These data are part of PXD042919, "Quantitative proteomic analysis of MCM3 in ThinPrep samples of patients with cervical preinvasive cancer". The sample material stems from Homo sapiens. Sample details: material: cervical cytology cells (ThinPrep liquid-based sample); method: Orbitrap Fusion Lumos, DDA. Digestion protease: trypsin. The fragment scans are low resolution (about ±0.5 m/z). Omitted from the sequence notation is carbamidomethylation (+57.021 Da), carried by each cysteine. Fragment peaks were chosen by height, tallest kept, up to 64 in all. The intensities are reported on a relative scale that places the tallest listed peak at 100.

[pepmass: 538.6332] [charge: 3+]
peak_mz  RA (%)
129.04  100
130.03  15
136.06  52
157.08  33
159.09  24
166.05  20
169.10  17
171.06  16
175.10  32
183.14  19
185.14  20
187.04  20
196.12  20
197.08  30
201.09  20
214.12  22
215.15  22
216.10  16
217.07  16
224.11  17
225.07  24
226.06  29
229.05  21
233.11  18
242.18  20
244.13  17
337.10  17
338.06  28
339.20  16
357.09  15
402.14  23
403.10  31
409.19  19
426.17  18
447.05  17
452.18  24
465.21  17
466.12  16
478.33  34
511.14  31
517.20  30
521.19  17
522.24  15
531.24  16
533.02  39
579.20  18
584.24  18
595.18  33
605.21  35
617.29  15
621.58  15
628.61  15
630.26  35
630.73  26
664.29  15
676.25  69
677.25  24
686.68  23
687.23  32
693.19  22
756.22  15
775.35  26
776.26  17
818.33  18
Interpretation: QLLAGLDKVASDLDR, very strong
Modifications: none
Formula: C69H120N20O24
Explained intensity: 34%
Taxon: Homo sapiens
Neutral mass: 1612.878 Da
Residues whose order the peaks leave open: Q1-L2, G5-D7, S11-D12, L13-D14
Fragment matches: 157.08 [y1-18] | 175.10 [y1] | 214.12 [a2] | 224.11 [b2-18] | 225.07 [b2-17] | 242.18 [b2] | 403.10 [y3] | 409.19 [b4-17] | 426.17 [b4] | 452.18 [y8^2+] | 465.21 [b5-18] | 595.18 [y11^2+] | 605.21 [y5] | 630.26 [y12^2+] | 676.25 [y6] | 677.25 [y6 13C] | 687.23 [y13^2+] | 775.35 [y7] | 776.26 [y7 13C]